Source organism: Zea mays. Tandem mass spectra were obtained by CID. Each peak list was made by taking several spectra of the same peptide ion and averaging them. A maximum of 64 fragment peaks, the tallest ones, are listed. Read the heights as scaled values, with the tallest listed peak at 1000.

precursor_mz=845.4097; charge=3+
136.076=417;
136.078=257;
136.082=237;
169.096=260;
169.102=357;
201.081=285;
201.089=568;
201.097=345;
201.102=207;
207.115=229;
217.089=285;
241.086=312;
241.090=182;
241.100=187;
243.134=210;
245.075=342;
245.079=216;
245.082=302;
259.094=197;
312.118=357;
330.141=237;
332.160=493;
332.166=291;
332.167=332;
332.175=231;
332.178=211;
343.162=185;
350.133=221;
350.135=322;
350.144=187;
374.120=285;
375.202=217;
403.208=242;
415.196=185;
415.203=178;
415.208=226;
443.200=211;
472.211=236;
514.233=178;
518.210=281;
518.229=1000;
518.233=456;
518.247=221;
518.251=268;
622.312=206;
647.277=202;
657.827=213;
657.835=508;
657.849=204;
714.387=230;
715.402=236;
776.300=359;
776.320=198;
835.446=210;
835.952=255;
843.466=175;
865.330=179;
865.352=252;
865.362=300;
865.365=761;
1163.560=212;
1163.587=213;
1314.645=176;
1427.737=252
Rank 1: KTEKEVQEAEAAILEPAYADEEA, 90%
PTMs: none | Elemental formula: C109H172N26O43 | Calculated monoisotopic mass: 2533.2072 Da | Matched intensity: 19% | Cleavages seen: 6 of 22 | Order not fixed by the main ion series: K1-V6, E8-A11, L14-E15, P16-A23
Fragment ions: y(2)-H2O (201.089), immonium Y (136.076), y(8) (865.362), b(15)^2 isotope (835.952), b(13) (1427.737), y(3)-H2O (330.141), b(6) (715.402), b(13)^2 (714.387), b(12)^2 (657.827), b(15)^2 (835.446), b(11)^2 (622.312), b(12) (1314.645), b(7) (843.466)